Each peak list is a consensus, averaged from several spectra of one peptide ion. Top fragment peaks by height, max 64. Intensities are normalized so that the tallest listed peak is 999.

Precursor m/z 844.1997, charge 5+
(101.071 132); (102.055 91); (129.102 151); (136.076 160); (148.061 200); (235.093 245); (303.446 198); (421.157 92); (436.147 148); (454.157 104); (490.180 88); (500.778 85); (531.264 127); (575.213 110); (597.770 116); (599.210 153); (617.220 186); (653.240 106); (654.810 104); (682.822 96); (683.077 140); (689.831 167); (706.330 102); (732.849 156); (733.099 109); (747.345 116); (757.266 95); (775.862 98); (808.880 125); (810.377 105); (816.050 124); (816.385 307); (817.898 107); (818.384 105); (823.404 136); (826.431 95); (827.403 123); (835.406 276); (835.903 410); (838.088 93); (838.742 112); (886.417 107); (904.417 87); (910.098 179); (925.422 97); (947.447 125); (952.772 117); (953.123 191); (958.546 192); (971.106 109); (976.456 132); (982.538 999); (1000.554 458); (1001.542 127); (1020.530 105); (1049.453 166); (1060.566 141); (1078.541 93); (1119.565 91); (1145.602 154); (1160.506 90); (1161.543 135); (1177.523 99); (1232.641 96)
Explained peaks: 148.061 -> y1 +E, 235.093 -> y2 +S, 706.330 -> y6, 1049.453 -> y9 +DDL, 1177.523 -> y10 +Q, 886.417 -> y16++, 818.384 -> y36^5, 597.770 -> b9++, 689.831 -> b11++ +IA, 747.345 -> b12++ +N[+0.9840], 775.862 -> b13++ +G, 925.422 -> b16++ +GEL, 816.050 -> b21+++, 910.098 -> b24+++ +PNA, 952.772 -> b25+++ +Q, 976.456 -> b26+++ +A, 1160.506 -> y10-NH3, 102.055 -> a1, 101.071 -> immonium Q, 136.076 -> immonium Y, 816.385 -> b21+++ iso1
Shortlist:
1. EAYFQRHDFIAN[+0.9840]GGELKPQENPNAQAIQDDLKDIDSE (0.90)
Mods: deamidation on N12
Calculated mass: 4215.9621 Da
Matched intensity: 30%
Backbone bonds with an ion: 15 of 36
Organism: Escherichia coli
Residues whose order the peaks leave open: A2-F9, I10-A11, G14-L16, K17-N21, P22-A24, D29-L31, K32-D35

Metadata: The sample was prepared from Escherichia coli. Fragmentation = HCD.